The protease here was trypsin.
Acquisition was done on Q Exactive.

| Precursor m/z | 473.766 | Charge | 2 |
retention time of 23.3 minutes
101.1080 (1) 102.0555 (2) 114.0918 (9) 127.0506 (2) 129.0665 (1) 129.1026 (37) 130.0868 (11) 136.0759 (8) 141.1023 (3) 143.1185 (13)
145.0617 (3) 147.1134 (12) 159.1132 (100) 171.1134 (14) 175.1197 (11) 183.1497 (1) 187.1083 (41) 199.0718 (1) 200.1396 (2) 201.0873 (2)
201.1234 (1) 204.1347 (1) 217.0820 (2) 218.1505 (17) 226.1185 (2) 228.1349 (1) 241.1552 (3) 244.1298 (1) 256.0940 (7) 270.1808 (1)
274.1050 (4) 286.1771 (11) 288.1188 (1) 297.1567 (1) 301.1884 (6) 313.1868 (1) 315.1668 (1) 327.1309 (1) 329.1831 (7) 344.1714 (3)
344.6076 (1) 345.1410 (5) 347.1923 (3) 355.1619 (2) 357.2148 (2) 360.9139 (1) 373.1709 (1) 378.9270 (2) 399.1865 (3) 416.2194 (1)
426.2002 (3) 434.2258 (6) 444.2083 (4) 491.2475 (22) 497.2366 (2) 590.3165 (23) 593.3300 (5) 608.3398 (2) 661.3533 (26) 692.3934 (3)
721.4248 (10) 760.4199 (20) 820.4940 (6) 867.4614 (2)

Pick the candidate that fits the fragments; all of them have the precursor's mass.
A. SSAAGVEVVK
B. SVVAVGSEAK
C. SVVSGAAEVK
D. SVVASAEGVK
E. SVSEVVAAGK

The answer is B.

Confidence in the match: 0.99
Marked peaks:
immonium K: 101.1080
immonium E: 102.0555
internal-GS-H2O: 127.0506
y1-H2O: 129.1026
y1-NH3: 130.0868
internal-VA-CO: 143.1185
internal-GS: 145.0617
y1: 147.1134
a2: 159.1132
internal-VA: 171.1134
b2: 187.1083
internal-SE-H2O: 199.0718
y2-H2O: 200.1396
internal-EA: 201.0873
y2-NH3: 201.1234
internal-SE: 217.0820
y2: 218.1505
internal-VGS-H2O: 226.1185
internal-AVG: 228.1349
internal-VGS: 244.1298
internal-GSE-H2O: 256.0940
internal-VVA: 270.1808
internal-GSE: 274.1050
b3: 286.1771
internal-SEA: 288.1188
internal-AVGS: 315.1668
y3-H2O: 329.1831
internal-GSEA: 345.1410
y3: 347.1923
b4: 357.2148
internal-VGSE: 373.1709
y4-H2O: 416.2194
y4: 434.2258
y5: 491.2475
y6: 590.3165
y7: 661.3533
y8: 760.4199